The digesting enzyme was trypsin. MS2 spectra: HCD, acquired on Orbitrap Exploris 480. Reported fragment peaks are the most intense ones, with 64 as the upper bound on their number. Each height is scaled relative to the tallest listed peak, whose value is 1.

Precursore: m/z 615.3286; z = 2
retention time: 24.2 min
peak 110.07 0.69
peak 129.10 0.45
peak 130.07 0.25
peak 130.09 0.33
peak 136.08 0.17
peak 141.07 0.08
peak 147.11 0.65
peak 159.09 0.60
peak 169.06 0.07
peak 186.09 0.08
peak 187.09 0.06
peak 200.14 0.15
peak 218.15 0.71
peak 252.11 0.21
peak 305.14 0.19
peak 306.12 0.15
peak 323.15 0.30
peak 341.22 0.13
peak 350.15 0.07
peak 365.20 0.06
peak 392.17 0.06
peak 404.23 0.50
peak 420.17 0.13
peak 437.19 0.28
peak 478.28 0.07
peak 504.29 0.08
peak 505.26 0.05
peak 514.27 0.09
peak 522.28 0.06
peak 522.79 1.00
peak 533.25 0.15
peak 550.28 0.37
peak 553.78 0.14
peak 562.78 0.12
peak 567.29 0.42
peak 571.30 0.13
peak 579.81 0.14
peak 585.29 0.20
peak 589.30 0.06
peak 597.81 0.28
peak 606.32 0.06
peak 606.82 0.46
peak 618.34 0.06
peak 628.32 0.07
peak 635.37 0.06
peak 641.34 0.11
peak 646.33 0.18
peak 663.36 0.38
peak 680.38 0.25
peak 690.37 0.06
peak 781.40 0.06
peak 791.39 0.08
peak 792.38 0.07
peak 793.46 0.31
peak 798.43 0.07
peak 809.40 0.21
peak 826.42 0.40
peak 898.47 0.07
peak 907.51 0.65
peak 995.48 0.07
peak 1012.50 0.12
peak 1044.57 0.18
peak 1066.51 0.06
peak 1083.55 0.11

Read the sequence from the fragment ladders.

The neutral mass is 1228.643 Da for the 2+ precursor at m/z 615.3286.

y series, reading in from the C-terminus, initial value water plus a proton (19.018):
y1 147.11: +128.09 = K
y2 218.15: +71.04 = A
y3 404.23: +186.08 = W
y4 567.29: +163.06 = Y
y5 680.38: +113.09 = L/I
y6 793.46: +113.08 = L/I
y7 907.51: +114.05 = N
y8 1044.57: +137.06 = H
Taking the last y ion from MH+ leaves 185.08 = a gap consistent with A + N, or G + Q

b ions, from the N-terminus, starting at a proton (1.007):
b2 186.09: +185.08 = a gap consistent with A + N, or G + Q
b3 323.15: +137.06 = H
b4 437.19: +114.04 = N
b5 550.28: +113.09 = L/I
b6 663.36: +113.08 = L/I
b7 826.42: +163.06 = Y
b8 1012.50: +186.08 = W
b9 1083.55: +71.05 = A
Last b -> MH+ - H2O (whole peptide): 128.09 = K

These singly charged ions give only part of the sequence: <185.08>HNLLYWAK. Read L as L or I.

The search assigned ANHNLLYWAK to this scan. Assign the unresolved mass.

185.08 Da is AN, whose residues add up to 185.080.
The peptide's calculated mass is 1228.635 Da.

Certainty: secure
Fragment annotation:
* 147.11 = y1
* 218.15 = y2
* 404.23 = y3
* 567.29 = y4
* 680.38 = y5
* 793.46 = y6
* 907.51 = y7
* 1044.57 = y8
* 522.79 = y8++
* 579.81 = y9++
* 186.09 = b2
* 323.15 = b3
* 437.19 = b4
* 550.28 = b5
* 663.36 = b6
* 826.42 = b7
* 1012.50 = b8
* 1083.55 = b9
* 129.10 = y1-H2O
* 130.09 = y1-NH3
* 200.14 = y2-H2O
* 514.27 = y8-NH3++
* 571.30 = y9-NH3++
* 169.06 = b2-NH3
* 305.14 = b3-H2O
* 306.12 = b3-NH3
* 420.17 = b4-NH3
* 533.25 = b5-NH3
* 646.33 = b6-NH3
* 809.40 = b7-NH3
* 995.48 = b8-NH3
* 1066.51 = b9-NH3
* 522.28 = a5
* 635.37 = a6
* 798.43 = a7
* 606.32 = p-H2O++
* 606.82 = p-NH3++
* 252.11 = internal NH
* 341.22 = internal NLL
* 350.15 = internal YW
* 365.20 = internal HNL
* 478.28 = internal HNLL
* 504.29 = internal NLLY
* 110.07 = Imm-H
* 136.08 = Imm-Y
* 159.09 = Imm-W